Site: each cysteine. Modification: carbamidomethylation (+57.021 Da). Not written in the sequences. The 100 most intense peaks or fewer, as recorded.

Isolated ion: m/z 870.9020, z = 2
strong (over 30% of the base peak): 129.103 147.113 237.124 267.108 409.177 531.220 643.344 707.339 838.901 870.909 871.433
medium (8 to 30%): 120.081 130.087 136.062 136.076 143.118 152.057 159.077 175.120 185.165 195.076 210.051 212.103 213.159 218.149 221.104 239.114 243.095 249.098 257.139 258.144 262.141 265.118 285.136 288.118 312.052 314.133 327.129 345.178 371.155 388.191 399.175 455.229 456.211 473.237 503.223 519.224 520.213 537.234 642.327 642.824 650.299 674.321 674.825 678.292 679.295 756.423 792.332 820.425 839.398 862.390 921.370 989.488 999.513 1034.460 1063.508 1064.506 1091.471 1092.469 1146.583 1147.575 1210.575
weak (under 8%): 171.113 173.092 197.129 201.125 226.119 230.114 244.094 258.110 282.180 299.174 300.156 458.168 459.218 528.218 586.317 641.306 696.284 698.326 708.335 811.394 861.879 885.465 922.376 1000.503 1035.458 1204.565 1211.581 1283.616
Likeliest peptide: TYEHFNEIGIQM[+15.9949]DK, probability 99%
Mods: oxidation on M12 | Elemental formula: C76H113N19O26S | Mass error: +4.0 ppm | Explained intensity: 58% | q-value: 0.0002 | Organism: Caenorhabditis elegans | Residues the ladder does not order: T1-Y2
Identified fragments: 120.081: immonium F; 129.103: y(1)-H2O; 130.087: y(1)-NH3; 136.076: immonium Y; 147.113: y(1); 237.124: a(2); 262.141: y(2); 265.118: b(2); 299.174: internal GIQ; 300.156: internal EIG; 345.178: y(3)-CH4SO; 399.175: internal HFN; 409.177: y(3); 473.237: y(4)-CH4SO; 503.223: a(4); 519.224: y(4)-H2O; 520.213: y(4)-NH3; 528.218: internal EHFN; 531.220: b(4); 537.234: y(4); 586.317: y(5)-CH4SO; 642.327: y(11)-CH4SO++; 642.824: y(11)-CH4SO++ 13C; 643.344: y(6)-CH4SO; 674.321: y(11)++; 674.825: y(11)++ 13C; 678.292: b(5); 679.295: b(5) 13C; 707.339: y(6); 756.423: y(7)-CH4SO; 792.332: b(6); 820.425: y(7); 838.901: precursor-CH4SO++; 839.398: precursor-CH4SO++ 13C; 862.390: precursor-NH3++; 885.465: y(8)-CH4SO; 921.370: b(7); 922.376: b(7) 13C; 999.513: y(9)-CH4SO; 1034.460: b(8); 1035.458: b(8) 13C; 1063.508: y(9); 1064.506: y(9) 13C; 1091.471: b(9); 1092.469: b(9) 13C; 1146.583: y(10)-CH4SO; 1204.565: b(10); 1210.575: y(10); 1211.581: y(10) 13C

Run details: The study covers Caenorhabditis elegans and Homo sapiens. For digestion, trypsin was used. Instrument: Q Exactive HF (fragmentation by HCD).